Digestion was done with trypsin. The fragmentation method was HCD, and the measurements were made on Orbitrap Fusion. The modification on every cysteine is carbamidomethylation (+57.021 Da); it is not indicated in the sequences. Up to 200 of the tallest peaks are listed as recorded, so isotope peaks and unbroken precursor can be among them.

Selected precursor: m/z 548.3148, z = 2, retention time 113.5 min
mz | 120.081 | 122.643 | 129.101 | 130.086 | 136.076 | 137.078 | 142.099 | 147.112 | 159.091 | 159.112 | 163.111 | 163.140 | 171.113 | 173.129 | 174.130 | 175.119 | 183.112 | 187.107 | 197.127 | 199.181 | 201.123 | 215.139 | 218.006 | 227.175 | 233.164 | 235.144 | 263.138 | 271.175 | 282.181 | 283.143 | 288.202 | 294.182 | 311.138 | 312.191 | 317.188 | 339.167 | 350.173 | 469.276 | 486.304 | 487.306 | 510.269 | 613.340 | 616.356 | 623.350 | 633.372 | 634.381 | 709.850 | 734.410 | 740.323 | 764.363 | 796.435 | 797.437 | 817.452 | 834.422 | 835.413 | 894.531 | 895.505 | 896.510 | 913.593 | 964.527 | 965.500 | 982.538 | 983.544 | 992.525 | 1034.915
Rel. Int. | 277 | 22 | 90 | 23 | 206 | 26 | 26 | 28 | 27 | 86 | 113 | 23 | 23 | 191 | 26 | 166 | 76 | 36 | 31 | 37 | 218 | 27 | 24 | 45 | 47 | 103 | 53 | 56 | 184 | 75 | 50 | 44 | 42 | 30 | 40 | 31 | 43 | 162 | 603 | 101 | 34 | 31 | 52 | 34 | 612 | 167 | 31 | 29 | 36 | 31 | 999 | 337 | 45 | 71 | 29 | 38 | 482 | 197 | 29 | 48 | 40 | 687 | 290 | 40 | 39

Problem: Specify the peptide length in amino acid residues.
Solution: The peptide is 9 residues long.

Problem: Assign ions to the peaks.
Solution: 175.12 y1, 288.20 y2, 486.30 y4, 633.37 y5, 317.19 y5²⁺, 796.44 y6, 895.51 y7, 982.54 y8, 201.12 b2, 271.18 y2-NH3, 469.28 y4-NH3, 235.14 y4-NH3²⁺, 964.53 y8-H2O, 965.50 y8-NH3, 183.11 b2-H2O, 282.18 b3-H2O, 173.13 a2, 159.11 int(SV-CO), 187.11 int(SV), 197.13 int(TL-H2O), 215.14 int(TL), 263.14 int(VY), 283.14 int(YF-CO), 294.18 int(PTL-H2O), 311.14 int(YF), 312.19 int(PTL), 350.17 int(SVY), 120.08 imm(F), 136.08 imm(Y), 137.08 imm(Y) M+1, 174.13 a2 M+1, 487.31 y4 M+1, 634.38 y5 M+1, 797.44 y6 M+1, 896.51 y7 M+1, 983.54 y8 M+1

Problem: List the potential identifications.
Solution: ISVYFPTLR
Reliability: very strong